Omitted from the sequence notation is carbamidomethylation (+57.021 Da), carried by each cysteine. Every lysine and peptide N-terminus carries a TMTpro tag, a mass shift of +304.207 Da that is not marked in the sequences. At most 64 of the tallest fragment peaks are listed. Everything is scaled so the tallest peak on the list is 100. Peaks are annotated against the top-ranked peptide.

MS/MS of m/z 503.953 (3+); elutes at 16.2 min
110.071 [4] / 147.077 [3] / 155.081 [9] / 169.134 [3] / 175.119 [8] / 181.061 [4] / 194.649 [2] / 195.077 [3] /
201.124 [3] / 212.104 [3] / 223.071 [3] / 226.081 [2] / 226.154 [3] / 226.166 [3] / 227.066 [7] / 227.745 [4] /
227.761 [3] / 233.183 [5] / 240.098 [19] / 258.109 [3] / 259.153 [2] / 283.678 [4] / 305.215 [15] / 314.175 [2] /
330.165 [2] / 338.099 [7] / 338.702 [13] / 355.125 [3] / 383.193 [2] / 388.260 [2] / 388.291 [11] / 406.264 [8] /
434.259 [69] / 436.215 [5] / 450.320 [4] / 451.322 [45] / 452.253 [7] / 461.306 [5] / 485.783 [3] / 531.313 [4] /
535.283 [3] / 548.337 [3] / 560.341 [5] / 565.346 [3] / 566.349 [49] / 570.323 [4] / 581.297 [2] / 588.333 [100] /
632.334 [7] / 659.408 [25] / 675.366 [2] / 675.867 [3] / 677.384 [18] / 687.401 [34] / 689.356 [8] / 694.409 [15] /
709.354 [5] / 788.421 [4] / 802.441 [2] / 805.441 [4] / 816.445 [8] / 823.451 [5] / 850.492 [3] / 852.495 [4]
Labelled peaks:
451.322 → y1
226.166 → y1²⁺
566.349 → y2
283.678 → y2²⁺
694.409 → y3
823.451 → y4
434.259 → b1
531.313 → b2
588.333 → b3
687.401 → b4
816.445 → b5
548.337 → y2-H2O
677.384 → y3-NH3
338.702 → y3-H2O²⁺
805.441 → y4-H2O
570.323 → b3-H2O
406.264 → a1
560.341 → a3
659.408 → a4
155.081 → int. PG
240.098 → int. EQ-H2O
258.109 → int. EQ
383.193 → int. PGVE
305.215 → tag ion
Call: EPGVEQDK - 99%
PTMs: only the fixed ones; Theoretical neutral mass: 1508.8332 Da; Backbone bonds with an ion: 7 of 7; Species: Homo sapiens; Order not shown by the fragments: none

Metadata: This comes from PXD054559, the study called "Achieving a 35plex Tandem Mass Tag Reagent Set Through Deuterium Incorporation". Source species: Homo sapiens. Conditions of this sample: material: cells. Protease: trypsin. The spectra were recorded with HCD fragmentation.